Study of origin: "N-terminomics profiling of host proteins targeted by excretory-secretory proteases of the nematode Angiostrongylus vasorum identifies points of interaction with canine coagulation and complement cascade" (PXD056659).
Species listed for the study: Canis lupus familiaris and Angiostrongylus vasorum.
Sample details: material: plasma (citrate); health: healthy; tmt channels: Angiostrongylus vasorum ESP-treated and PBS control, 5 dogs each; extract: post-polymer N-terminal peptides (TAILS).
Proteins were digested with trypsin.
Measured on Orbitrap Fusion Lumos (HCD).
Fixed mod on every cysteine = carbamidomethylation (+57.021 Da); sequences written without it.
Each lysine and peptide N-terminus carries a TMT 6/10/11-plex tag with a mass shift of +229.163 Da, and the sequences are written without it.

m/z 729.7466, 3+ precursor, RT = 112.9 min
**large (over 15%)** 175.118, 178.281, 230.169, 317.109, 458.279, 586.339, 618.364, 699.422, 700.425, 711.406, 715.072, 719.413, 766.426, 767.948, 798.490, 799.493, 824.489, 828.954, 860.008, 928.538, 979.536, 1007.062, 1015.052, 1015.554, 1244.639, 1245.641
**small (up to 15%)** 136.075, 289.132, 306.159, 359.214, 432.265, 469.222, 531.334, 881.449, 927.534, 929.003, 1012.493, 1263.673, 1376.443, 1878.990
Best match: TTVSTVKMDILAYMR
Estimated confidence: near certain, 99%
Theoretical neutral mass: 2186.2209 Da
Error: -1.3 ppm
Explained intensity: 43%
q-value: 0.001
Stretches of unproven order: V6-K7
Explained peaks:
imm(Y)	136.075
y1	175.118
intact tag	230.169
y2-NH3	289.132
y2	306.159
b2	432.265
y3	469.222
b3	531.334
b4	618.364
b9^2	711.406
b5	719.413
y6	766.426
b10^2	767.948
b11^2	824.489
y12^2	828.954
b12^2	860.008
y7	881.449
y14^2	929.003
b14^2	1007.062
y8	1012.493